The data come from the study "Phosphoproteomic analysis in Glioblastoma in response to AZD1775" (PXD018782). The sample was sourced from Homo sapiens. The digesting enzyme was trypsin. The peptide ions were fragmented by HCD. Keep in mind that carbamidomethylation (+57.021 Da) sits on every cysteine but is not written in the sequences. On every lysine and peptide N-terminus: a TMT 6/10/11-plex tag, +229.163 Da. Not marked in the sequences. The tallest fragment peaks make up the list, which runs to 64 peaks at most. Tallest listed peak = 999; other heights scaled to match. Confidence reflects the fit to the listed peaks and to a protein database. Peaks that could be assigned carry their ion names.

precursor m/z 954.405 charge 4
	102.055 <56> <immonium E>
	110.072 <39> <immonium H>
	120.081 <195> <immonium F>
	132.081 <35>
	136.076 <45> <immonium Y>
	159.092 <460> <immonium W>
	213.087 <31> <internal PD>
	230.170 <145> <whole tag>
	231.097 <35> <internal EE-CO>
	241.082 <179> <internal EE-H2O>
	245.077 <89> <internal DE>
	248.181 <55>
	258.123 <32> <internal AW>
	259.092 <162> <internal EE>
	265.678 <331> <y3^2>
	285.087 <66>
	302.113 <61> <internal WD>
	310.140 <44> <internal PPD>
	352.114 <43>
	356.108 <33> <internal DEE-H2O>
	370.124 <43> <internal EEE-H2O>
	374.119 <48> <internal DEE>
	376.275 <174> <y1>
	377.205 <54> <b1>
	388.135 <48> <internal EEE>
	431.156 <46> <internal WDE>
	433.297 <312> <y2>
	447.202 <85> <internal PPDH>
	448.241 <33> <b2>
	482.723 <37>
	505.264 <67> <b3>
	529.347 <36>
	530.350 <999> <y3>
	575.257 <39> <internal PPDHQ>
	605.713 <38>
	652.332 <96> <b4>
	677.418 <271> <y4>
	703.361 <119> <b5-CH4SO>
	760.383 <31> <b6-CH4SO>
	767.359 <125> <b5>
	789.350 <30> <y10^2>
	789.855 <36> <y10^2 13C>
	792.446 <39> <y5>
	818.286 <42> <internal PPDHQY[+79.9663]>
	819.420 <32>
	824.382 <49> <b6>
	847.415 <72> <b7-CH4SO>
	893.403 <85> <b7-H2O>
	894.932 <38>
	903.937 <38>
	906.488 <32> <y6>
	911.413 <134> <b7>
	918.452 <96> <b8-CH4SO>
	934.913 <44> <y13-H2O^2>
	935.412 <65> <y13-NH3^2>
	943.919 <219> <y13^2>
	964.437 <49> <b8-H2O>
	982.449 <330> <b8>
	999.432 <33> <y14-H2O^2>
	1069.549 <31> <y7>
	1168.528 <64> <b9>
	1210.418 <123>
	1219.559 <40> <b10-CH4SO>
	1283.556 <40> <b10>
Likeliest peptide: M[+15.9949]AGFDGSAWDEEEEEPPDHQY[+79.9663]YNDFPGK (confidence 0.90); M[+15.9949]AGFDGSAWDEEEEEPPDHQYY[+79.9663]NDFPGK (confidence 0.10)
Localization is not certain.
Modified residues: oxidation on M1 and phosphorylation on Y21
Intensity explained: 92%
Cleavages seen: 19 of 27
Protein: SHC-transforming protein 1 (SHC1, P29353)
Species: Homo sapiens